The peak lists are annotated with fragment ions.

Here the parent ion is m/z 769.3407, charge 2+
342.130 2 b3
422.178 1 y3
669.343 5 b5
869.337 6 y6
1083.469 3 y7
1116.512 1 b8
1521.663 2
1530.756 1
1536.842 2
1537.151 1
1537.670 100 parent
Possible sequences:
1) DPELK[+86.0368]TC[+57.0215]WSC[+57.0215]R (0.40)

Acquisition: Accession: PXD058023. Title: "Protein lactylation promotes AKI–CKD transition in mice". Sample: Mus musculus. The sample: material: kidney. The proteins were cleaved with trypsin. Source instrument: timsTOF Pro. Note that fragments of known charge are reported as if singly charged.